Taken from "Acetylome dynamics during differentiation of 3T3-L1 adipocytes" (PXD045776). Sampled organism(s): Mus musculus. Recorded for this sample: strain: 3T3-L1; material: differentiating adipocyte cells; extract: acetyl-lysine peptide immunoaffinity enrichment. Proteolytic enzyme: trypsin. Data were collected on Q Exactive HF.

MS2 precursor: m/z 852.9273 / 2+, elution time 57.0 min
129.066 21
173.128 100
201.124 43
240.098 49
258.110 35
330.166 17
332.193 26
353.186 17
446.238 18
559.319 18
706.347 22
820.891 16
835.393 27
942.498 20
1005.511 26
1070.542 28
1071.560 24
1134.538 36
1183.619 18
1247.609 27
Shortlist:
1. SIEQLEK(ac)EM(ox)LNGQK, probability 0.99
Chemical formula: C71H121N19O27S | Calculated monoisotopic mass: 1703.8400 Da | Bond coverage: 10 of 13 | Source protein: Glycerol-3-phosphate dehydrogenase [NAD(+)], cytoplasmic (Gpd1, P13707) | Location: 283-296 | Organism: Mus musculus | Order not fixed by the main ion series: S1-I2, G12-K14
Explained peaks: 332.193 -> y3, 446.238 -> y4, 559.319 -> y5, 706.347 -> y6, 835.393 -> y7, 1005.511 -> y8, 1134.538 -> y9, 1247.609 -> y10, 201.124 -> b2, 330.166 -> b3, 1070.542 -> y9-64, 173.128 -> a2, 240.098 -> int EQ-18, 258.110 -> int EQ